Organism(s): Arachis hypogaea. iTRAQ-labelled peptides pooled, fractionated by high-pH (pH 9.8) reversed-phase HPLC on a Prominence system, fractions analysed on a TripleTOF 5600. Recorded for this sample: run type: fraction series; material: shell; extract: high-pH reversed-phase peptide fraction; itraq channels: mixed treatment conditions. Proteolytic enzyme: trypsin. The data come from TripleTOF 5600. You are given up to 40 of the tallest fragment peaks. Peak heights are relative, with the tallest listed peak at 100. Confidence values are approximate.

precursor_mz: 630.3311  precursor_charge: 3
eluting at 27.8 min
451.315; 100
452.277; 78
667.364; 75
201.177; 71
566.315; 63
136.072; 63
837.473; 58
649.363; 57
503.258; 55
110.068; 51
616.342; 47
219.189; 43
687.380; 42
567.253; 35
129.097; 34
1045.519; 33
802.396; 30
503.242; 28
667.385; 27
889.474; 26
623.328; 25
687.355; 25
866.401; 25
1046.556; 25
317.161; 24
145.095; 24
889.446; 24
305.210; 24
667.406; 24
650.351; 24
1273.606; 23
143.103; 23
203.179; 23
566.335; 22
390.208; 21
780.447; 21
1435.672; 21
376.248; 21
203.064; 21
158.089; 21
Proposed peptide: (itraq8)-FNTIGVSDAISM(ox)GTR
Assignment confidence: secure, 99%
Next best: none
Formula: C73[13C]7H133N22[15N]O27S | Monoisotopic mass: 1887.9667 Da | Explained intensity: 37% | Cleavages seen: 7 of 14 | Measured neutral mass: 1887.971 Da | Residues whose order the peaks leave open: V6-S7, D8-I10, S11-R15
Fragment assignments: 158.089 = y1-NH3; 305.210 = tag ion; 452.277 = b1; 566.315 = b2; 567.253 = y5; 649.363 = b3-H2O; 650.351 = b3-NH3; 667.364 = b3; 780.447 = b4; 802.396 = y8-CH4SO; 837.473 = b5; 866.401 = y8; 1045.519 = y11-CH4SO